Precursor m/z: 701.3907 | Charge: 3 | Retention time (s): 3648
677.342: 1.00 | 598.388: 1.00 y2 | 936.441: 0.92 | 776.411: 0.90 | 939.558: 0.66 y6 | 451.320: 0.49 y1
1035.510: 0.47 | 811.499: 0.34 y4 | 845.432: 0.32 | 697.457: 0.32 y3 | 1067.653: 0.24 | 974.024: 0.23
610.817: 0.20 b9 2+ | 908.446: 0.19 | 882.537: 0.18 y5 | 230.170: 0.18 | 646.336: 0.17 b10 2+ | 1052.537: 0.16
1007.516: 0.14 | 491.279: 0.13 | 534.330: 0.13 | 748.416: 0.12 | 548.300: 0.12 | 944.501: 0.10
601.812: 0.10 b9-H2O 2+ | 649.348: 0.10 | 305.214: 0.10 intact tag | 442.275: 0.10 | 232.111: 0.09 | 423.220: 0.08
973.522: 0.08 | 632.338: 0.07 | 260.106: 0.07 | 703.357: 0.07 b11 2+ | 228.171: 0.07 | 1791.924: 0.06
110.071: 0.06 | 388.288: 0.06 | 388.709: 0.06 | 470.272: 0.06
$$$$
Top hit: GEGEVC[Carbamidomethyl]VK[TMTpro]GANVFK[TMTpro], 0.90
Molecular formula: C80[13C]14H154N20[15N]4O27S | Monoisotopic mass: 2101.1487 Da | Mass error: +0.7 ppm | Matched intensity: 36% | Protein's organism: Mus musculus | Residues whose order the peaks leave open: G1-K8

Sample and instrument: Species in the dataset: Acyrthosiphon pisum and Mus musculus. Sample conditions: material: tissue membrane protein fraction (pooled TMT mix of six tissues); tmt channels: kidney, heart, brain, liver, brown adipose tissue, white adipose tissue (2 replicates each), tissue mixture; extract: SDC-ACE enriched de-palmitoylated peptides; method: TMTpro labelling, high pH RP fractionation, Orbitrap Exploris 480, HCD; fraction: high pH fraction 05. The sample was digested using trypsin. These are HCD spectra.